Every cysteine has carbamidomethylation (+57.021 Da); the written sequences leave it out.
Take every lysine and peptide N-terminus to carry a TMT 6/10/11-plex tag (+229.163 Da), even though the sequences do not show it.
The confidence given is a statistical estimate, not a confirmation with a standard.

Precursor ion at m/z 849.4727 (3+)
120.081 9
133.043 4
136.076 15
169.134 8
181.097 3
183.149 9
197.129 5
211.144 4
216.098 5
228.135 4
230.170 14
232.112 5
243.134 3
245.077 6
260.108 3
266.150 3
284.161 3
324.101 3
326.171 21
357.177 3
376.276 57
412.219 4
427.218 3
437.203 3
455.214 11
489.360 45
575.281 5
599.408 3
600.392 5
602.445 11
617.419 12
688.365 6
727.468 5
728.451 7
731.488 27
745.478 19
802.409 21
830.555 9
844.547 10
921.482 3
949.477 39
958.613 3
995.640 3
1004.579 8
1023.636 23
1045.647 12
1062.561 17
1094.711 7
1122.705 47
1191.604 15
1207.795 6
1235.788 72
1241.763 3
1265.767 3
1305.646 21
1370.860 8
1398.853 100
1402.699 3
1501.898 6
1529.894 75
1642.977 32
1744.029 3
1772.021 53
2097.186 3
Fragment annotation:
  376.276 y1 +K
  489.360 y2 +L
  602.445 y3 +I
  731.488 y4 +E
  830.555 y5 +V
  958.613 y6 +Q
  1045.647 y7 +S
  1241.763 y9 +PV
  575.281 b3 +GCQ
  688.365 b4 +L
  802.409 b5 +N
  949.477 b6 +F
  1062.561 b7 +I
  1191.604 b8 +E
  1305.646 b9 +N
  1402.699 b10 +P
  921.482 a6
  266.150 int(PVS-H2O)
  284.161 int(PVS)
  357.177 int(IEN)
  412.219 int(PVSQ)
  120.081 F immonium
  133.043 C(cam) immonium
  230.170 cleaved tag
Sequence: GCQLNFIENPVSQVEILK - 99%
Theoretical neutral mass: 2545.3980 Da
Precursor error: -0.7 ppm
Bonds covered: 15 of 17
Protein's organism: Homo sapiens

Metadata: Species of origin: Homo sapiens. Sample details: material: esophageal biopsy; multiplexed: Barrett's esophagus, paired adjacent normal and non-Barrett's control biopsies. Proteolysis: trypsin. Which instrument? Q Exactive HF-X. Fragment peaks have been charge-reduced to 1+ wherever their charge could be determined.